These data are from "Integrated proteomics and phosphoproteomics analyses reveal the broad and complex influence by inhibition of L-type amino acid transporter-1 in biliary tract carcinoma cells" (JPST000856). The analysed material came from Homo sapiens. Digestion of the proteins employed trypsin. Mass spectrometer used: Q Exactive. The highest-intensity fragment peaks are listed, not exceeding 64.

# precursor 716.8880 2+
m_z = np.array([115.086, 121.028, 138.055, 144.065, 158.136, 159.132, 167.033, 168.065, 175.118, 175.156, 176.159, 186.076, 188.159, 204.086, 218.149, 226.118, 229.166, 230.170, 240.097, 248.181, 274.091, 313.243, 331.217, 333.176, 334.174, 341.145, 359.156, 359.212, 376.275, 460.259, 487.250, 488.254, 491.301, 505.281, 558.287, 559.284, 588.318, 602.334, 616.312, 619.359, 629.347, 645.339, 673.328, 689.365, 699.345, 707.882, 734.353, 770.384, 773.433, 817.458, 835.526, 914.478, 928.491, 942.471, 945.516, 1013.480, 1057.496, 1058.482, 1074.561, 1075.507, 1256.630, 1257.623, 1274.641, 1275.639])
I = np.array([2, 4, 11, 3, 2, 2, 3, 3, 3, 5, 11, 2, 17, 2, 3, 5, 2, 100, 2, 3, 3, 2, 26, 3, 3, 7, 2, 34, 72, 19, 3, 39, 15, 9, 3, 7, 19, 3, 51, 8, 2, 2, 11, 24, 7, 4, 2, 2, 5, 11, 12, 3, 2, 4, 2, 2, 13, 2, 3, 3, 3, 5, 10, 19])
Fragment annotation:
  230.170 tag ion
  376.275 y1
  616.312 b3
  488.254 b2
  359.212 b1
  331.217 a1
  588.318 a3
  460.259 a2
  491.301 y2
  1057.496 b7
  817.458 y5
  619.359 y3
  341.145 int. PQN(deam)
  699.345 b4-H2O
  226.118 int. PQ
  942.471 b6
  707.882 precursor-H2O++
  602.334 y3-NH3
  1074.561 y7
  914.478 a6
  359.156 int. EQT
  928.491 y6-NH3
  945.516 y6
Interpretation: (tmt)-EEQTPQN(deam)K(tmt)
Confidence: almost certain
Modified residues: a TMT 6/10/11-plex tag on the N-terminus, deamidation on N7 and a TMT 6/10/11-plex tag on K8; Calculated monoisotopic mass: 1431.7611 Da; Mass error: +0.2 ppm; Backbone bonds with an ion: 6 of 7; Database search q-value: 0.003; Species: Homo sapiens; Measured neutral mass: 1431.761 Da